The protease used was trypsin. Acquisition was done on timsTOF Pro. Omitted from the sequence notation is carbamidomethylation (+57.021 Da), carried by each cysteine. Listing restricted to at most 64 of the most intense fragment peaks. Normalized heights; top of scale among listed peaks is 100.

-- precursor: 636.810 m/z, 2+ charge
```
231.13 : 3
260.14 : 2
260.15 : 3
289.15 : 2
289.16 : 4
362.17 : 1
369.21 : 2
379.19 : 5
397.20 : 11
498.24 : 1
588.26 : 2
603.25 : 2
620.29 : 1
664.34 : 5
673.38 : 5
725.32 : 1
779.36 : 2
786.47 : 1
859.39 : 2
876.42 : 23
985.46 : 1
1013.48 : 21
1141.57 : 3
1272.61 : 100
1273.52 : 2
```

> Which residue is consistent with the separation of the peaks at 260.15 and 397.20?
The gap comes to 137.05. The residue that fits is histidine (H), residue mass 137.06.

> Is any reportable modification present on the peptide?
None.

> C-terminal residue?
R (arginine).

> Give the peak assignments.
289.16 (y2), 664.34 (y5), 779.36 (y6), 876.42 (y7), 1013.48 (y8), 1141.57 (y9), 260.15 (b2), 397.20 (b3), 859.39 (y7-NH3), 498.24 (y8-H2O^2), 379.19 (b3-H2O), 369.21 (a3), 1272.61 (parent), 588.26 (int(PDFLD))

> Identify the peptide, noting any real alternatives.
* MKHPDFLDNR (very high)

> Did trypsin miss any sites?
1 missed, following K2.

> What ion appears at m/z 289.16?
The signal at m/z 289.16 is annotated y2: the last 2 residues (NR), charge 1+.

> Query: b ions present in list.
b2 and b3.